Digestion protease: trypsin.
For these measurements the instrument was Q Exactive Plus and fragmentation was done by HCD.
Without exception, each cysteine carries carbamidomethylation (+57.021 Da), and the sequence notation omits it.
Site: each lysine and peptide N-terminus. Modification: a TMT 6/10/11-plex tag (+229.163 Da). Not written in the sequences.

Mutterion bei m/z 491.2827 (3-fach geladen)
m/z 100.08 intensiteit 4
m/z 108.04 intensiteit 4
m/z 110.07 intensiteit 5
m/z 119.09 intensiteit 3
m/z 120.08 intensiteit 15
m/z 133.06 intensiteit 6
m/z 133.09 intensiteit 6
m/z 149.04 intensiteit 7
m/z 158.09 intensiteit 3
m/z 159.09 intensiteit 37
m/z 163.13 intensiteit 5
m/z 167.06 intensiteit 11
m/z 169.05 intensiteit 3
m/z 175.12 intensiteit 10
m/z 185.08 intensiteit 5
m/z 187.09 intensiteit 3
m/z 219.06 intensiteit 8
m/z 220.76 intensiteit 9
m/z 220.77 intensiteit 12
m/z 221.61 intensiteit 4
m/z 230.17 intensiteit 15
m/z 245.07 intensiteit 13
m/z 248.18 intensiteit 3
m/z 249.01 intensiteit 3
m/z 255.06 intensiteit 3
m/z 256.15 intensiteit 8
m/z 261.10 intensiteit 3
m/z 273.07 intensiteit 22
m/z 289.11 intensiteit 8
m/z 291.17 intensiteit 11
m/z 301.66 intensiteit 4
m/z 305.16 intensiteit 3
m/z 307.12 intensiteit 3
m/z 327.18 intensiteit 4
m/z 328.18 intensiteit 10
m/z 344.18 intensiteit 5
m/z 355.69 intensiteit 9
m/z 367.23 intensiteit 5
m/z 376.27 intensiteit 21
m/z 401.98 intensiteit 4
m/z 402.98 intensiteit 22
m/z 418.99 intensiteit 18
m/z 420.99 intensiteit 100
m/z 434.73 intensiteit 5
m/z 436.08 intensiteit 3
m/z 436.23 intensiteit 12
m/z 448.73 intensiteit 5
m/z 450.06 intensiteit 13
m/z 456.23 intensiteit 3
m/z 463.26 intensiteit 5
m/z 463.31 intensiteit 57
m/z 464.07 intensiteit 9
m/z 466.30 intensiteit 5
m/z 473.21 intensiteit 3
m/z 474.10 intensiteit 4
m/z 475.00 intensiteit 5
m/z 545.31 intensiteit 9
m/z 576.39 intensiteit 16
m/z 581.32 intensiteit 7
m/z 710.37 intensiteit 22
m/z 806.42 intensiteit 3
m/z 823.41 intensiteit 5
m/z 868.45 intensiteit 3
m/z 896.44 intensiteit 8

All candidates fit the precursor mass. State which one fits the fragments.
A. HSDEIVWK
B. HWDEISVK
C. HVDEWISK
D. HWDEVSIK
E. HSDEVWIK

C
b and y ions matched: 2 for A, 2 for B, 11 for C, 5 for D and 2 for E.

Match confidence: 99%
Identified fragments:
- 376.27: y1
- 463.31: y2
- 576.39: y3
- 367.23: b1
- 466.30: b2
- 581.32: b3
- 291.17: b3^2+
- 710.37: b4
- 355.69: b4^2+
- 896.44: b5
- 448.73: b5^2+
- 868.45: a5
- 110.07: immonium H
- 159.09: immonium W
- 230.17: tag ion